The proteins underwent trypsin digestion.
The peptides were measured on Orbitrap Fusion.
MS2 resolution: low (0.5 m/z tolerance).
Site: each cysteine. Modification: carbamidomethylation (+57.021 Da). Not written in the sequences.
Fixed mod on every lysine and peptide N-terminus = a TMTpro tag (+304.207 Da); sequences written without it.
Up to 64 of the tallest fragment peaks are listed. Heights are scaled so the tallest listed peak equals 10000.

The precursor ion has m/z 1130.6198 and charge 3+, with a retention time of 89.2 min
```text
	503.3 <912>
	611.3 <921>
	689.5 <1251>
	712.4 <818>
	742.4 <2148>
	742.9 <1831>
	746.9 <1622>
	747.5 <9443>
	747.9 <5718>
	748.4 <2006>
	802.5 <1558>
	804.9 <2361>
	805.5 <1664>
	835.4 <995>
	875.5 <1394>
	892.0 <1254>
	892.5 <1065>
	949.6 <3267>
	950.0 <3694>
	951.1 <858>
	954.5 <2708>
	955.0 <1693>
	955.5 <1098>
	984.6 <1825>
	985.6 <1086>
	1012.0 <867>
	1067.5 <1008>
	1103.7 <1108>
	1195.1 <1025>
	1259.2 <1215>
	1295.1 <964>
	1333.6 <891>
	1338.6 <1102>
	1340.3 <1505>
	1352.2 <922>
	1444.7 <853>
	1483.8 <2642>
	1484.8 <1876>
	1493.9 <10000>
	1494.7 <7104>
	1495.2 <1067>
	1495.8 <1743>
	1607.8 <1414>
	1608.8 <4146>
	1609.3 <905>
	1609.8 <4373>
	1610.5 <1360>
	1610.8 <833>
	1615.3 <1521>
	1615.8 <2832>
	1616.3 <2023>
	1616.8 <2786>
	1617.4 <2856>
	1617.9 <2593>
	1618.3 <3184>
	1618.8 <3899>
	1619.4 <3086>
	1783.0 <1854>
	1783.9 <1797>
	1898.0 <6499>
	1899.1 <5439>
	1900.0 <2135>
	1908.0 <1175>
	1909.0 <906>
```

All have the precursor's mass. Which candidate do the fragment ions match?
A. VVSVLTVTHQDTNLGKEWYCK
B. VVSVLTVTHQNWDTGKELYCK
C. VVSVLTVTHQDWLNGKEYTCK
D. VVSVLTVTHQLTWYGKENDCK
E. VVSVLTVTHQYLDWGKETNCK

It is C, VVSVLTVTHQDWLNGKEYTCK. Matched b and y ions per candidate: 13 for A, 15 for B, 21 for C, 12 for D and 12 for E.

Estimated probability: 90%
Labelled peaks:
611.3	y2
712.4	y3
875.5	y4
747.5	y7++
1607.8	y8
954.5	y10++
1012.0	y11++
1195.1	y14++
1295.1	y16++
1444.7	y19++
503.3	b2
689.5	b4
802.5	b5
1103.7	b8
1483.8	b11
742.4	b11++
835.4	b12++
1783.0	b13
892.0	b13++
984.6	b7-H2O
1493.9	y7 or y20++
985.6	b7-H2O M+1
1484.8	b11 M+1
1783.9	b13 M+1